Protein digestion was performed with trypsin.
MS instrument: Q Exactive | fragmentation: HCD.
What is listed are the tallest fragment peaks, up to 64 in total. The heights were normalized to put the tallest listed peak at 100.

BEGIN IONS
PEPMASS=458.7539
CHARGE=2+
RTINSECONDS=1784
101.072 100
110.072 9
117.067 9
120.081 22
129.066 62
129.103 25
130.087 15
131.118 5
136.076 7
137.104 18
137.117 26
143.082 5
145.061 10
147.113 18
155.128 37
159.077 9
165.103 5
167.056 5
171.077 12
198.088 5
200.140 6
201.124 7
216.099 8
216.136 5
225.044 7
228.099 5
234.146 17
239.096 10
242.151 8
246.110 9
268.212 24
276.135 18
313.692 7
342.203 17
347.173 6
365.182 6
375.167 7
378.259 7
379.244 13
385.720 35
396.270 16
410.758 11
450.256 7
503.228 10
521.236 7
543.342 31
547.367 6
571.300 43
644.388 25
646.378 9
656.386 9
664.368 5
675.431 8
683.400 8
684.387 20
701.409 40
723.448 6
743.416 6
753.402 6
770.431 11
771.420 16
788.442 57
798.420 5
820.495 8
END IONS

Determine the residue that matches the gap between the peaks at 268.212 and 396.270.
A difference of 128.058 is observed; it matches glutamine (Q), residue mass 128.059.

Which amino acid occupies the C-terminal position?
Lysine (K).

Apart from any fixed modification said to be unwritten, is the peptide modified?
Yes, the peptide is modified: a heavy SILAC label on K9.

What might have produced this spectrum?
GASGTFQLK(+8.01), 99%

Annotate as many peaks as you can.
101.072 a2+; 117.067 SG-CO internal; 120.081 immonium F; 129.066 b2+; 137.117 y1-H2O+; 145.061 SG internal; 155.128 y1+; 159.077 AS internal; 198.088 b3-H2O+; 216.099 b3+; 228.099 SGT-H2O internal; 242.151 QL internal; 246.110 SGT internal; 268.212 y2+; 276.135 FQ internal; 313.692 y5-H2O++; 342.203 y6-H2O++; 378.259 y3-H2O+; 379.244 y3-NH3+; 385.720 y7-H2O++; 396.270 y3+; 503.228 b6-H2O+; 521.236 b6+; 543.342 y4+; 644.388 y5+; 683.400 y6-H2O+; 684.387 y6-NH3+; 701.409 y6+; 770.431 y7-H2O+; 771.420 y7-NH3+; 788.442 y7+

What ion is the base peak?
m/z 101.072 = a2+; the first 2 residues (GA), charge 1+, minus CO.

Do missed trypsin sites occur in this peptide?
No missed sites.